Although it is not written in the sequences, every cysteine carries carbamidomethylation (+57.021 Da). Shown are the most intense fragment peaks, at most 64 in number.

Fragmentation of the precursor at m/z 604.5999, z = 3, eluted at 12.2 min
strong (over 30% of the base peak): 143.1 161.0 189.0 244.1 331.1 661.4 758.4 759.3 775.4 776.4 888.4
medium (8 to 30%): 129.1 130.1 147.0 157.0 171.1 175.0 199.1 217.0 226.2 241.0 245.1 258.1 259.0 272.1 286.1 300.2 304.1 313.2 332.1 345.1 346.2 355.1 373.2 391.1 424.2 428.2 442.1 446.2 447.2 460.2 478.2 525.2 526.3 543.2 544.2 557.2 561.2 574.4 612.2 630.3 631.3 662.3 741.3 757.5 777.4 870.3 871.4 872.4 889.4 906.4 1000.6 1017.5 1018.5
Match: STSSDTSEELNSQDSPK
P(correct): 99%
Competing matches: none
Chemical formula: C70H114N20O36 | Calculated mass: 1810.7705 Da | Mass error: +4.1 ppm | Backbone bonds with an ion: 11 of 16 | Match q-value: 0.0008 | Precursor neutral mass: 1810.778 Da | Stretches of unproven order: S1-T2, S3-D5, T6-E8
Fragment assignments: 775.4 y7, 661.4 y6, 244.1 y2, 776.4 y7 isotope, 331.1 y3, 189.0 b2, 161.0 a2, 888.4 y8, 446.2 y4, 171.1 b2-H2O, 574.4 y5, 662.3 y6 isotope, 1017.5 y9, 557.2 y5-NH3, 147.0 y1, 226.2 y2-H2O, 129.1 y1-H2O, 871.4 y8-NH3, 428.2 y4-H2O, 460.2 b5-H2O, 478.2 b5, 1018.5 y9 isotope, 313.2 y3-H2O, 741.3 b14++, 561.2 b6-H2O, 872.4 y8-NH3 isotope

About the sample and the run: Sample: Sus scrofa domesticus. Experimental condition: strain: Yorkshire; material: seminal plasma extracellular vesicles; extract: ultracentrifugation-isolated vesicles, urea lysis, FASP trypsin digest. Protease used: trypsin. Peptides were fragmented with HCD and the spectra were recorded on Orbitrap Fusion. Fragment m/z values are accurate only to about 0.5.